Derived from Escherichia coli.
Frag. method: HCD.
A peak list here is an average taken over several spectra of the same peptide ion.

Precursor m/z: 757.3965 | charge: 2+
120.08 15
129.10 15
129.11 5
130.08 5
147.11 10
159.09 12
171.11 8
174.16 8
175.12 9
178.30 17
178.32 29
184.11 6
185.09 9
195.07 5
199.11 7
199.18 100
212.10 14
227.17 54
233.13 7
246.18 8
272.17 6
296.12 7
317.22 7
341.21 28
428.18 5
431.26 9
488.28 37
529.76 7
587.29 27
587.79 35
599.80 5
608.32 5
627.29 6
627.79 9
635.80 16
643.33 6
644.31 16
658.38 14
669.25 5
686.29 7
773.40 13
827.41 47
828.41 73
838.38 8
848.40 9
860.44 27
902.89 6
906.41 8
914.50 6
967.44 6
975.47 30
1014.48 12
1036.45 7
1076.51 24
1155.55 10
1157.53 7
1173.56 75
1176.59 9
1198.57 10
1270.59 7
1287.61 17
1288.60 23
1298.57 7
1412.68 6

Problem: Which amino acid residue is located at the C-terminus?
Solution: Lysine (K)

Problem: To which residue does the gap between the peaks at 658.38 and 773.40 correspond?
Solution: Measured gap 115.02 versus residue mass 115.03: a match to aspartate (D).

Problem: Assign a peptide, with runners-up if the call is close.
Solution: LINPTDSDAVGNAVK, high, 99%

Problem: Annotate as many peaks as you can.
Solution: 129.10 = y1-H2O; 130.08 = y1-NH3; 147.11 = y1; 171.11 = int(AV); 184.11 = int(NP-CO); 199.11 = int(PT); 199.18 = a2; 212.10 = int(NP); 227.17 = b2; 246.18 = y2; 317.22 = y3; 341.21 = b3; 428.18 = int(NPTD); 431.26 = y4; 488.28 = y5; 529.76 = y11-H2O++; 587.29 = y12++; 587.79 = y12++ iso1; 635.80 = y13-NH3++; 644.31 = y13++; 658.38 = y7; 773.40 = y8; 838.38 = b8-H2O; 860.44 = y9; 975.47 = y10; 1076.51 = y11; 1155.55 = y12-H2O; 1173.56 = y12; 1270.59 = y13-NH3; 1287.61 = y13; 1288.60 = y13 iso1

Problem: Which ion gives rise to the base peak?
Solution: Assignment for m/z 199.18: a2, i.e. the first 2 residues (LI), charge 1+, minus CO.

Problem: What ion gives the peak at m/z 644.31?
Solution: m/z 644.31 = y13++; the last 13 residues (NPTDSDAVGNAVK), charge 2+.